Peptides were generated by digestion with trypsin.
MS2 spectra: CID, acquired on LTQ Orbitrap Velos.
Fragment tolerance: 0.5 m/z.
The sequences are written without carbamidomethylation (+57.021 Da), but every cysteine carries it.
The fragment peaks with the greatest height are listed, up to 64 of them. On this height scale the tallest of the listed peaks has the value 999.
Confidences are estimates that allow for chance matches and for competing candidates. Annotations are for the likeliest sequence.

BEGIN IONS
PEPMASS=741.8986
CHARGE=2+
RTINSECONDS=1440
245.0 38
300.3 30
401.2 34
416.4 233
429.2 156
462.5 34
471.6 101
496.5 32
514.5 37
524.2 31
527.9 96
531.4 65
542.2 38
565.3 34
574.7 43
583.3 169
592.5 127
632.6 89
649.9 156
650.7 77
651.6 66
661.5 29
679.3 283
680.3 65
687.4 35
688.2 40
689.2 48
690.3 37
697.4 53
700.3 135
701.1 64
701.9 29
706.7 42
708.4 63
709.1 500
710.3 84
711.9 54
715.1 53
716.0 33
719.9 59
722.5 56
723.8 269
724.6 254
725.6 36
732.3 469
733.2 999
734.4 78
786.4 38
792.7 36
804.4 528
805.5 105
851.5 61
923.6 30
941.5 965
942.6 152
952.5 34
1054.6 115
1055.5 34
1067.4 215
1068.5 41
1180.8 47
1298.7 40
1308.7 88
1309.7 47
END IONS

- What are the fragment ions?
  y(3) +IKR at 416.4 | y(4) +D at 531.4 | y(5) +T at 632.6 | y(7) +AT at 804.4 | y(8) +H at 941.5 | y(8)²⁺ at 471.6 | y(9) +I at 1054.6 | y(9)²⁺ at 527.9 | y(10)²⁺ +E at 592.5 | y(11) +D at 1298.7 | y(11)²⁺ at 649.9 | b(3) +AID at 300.3 | b(4) +E at 429.2 | b(5) +I at 542.2 | b(6) +H at 679.3 | b(8) +AT at 851.5 | b(9) +T at 952.5 | b(10) +D at 1067.4 | b(12) +IK at 1308.7 | y(7)-H2O at 786.4 | y(8)-H2O at 923.6 | y(10)-H2O²⁺ at 583.3 | b(5)-H2O at 524.2 | a(4) at 401.2 | a(7) at 722.5 | b(6) iso1 at 680.3 | y(7) iso1 at 805.5 | y(8) iso1 at 942.6 | y(9) iso1 at 1055.5 | b(10) iso1 at 1068.5 | b(12) iso1 at 1309.7

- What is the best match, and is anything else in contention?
  1) AIDEIHATTDIKR - 99%

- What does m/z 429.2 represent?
  Ion b(4) is the peak at m/z 429.2: the first 4 residues (AIDE), charge 1+.

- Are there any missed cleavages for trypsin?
  Cleavage was missed after K12, for a total of 1.